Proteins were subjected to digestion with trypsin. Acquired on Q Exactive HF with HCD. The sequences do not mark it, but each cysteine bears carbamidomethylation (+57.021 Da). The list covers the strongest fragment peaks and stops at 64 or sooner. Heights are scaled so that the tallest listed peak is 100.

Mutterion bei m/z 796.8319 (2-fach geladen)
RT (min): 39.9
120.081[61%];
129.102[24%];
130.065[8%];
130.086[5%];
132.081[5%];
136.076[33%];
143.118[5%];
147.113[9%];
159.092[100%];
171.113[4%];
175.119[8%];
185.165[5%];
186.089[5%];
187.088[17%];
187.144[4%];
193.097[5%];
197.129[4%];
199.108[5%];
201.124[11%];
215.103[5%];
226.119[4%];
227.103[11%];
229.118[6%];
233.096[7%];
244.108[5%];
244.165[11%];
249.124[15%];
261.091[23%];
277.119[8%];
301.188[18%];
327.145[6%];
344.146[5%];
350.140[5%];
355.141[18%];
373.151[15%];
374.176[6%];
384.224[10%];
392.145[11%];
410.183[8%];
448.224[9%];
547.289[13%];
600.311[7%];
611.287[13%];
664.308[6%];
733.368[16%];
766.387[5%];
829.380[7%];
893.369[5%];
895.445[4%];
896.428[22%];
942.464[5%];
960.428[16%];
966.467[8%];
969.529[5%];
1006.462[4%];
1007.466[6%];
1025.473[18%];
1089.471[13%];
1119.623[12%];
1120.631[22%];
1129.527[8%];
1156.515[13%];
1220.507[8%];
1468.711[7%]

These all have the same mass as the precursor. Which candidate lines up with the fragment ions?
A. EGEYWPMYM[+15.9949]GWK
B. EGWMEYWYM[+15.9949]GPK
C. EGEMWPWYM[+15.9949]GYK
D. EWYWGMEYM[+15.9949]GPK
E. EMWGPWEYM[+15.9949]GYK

The peptide is EGWMEYWYM[+15.9949]GPK (B). Per candidate, the matched b and y ions number 1 for A, 9 for B, 2 for C, 5 for D and 3 for E.

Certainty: 0.99
Peak annotations: y_1-18 at 129.102 | y_1-17 at 130.086 | immonium Y at 136.076 | y_1 at 147.113 | immonium W at 159.092 | y_2 at 244.165 | y_3 at 301.188 | b_3-18 at 355.141 | b_3 at 373.151 | y_4-64 at 384.224 | y_4 at 448.224 | y_5-64 at 547.289 | y_5 at 611.287 | y_6-64 at 733.368 | y_7-64 at 896.428 | y_7 at 960.428 | y_8-64 at 1025.473 | y_8 at 1089.471 | y_9-64 at 1156.515 | y_9 at 1220.507